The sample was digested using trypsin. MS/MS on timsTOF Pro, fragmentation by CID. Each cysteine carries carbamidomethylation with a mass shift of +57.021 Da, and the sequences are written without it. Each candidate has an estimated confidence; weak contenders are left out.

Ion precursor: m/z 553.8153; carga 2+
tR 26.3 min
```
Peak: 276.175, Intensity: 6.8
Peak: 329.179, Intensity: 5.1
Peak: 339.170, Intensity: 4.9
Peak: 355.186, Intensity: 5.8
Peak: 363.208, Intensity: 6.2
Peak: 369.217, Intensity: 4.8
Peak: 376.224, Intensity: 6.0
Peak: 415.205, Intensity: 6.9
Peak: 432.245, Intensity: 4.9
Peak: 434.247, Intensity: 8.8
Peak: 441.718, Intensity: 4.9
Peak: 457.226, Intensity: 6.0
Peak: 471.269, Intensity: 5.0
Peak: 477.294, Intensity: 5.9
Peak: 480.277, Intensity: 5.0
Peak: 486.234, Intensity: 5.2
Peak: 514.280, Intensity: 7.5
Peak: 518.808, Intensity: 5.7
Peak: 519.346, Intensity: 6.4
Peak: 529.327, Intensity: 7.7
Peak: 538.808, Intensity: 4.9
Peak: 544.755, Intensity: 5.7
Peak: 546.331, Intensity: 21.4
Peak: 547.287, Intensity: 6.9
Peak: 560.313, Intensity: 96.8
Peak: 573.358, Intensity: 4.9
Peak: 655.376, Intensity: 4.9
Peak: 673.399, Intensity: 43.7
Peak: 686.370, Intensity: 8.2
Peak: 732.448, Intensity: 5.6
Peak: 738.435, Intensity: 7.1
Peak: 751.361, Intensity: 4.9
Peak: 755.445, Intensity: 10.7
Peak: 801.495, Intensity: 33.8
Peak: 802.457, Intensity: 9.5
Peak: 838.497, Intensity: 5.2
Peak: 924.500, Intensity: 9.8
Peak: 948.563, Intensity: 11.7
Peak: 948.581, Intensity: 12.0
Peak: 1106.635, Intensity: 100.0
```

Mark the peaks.
376.224 (y4), 560.313 (y6 +PS), 673.399 (y7 +L), 801.495 (y8 +K), 948.563 (y9 +F), 434.247 (b4), 802.457 (b8), 529.327 (b5-H2O), 1106.635 (prec), 276.175 (int. FK), 363.208 (int. SFK), 369.217 (int. LPSA)

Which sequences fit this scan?
* ASFKLPSASAK (99%)

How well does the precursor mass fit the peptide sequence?
From the calculated m/z, 553.8139, an error of +2.6 ppm follows.

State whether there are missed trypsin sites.
The enzyme failed to cut after K4, giving a count of 1.

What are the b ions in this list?
b4 and b8.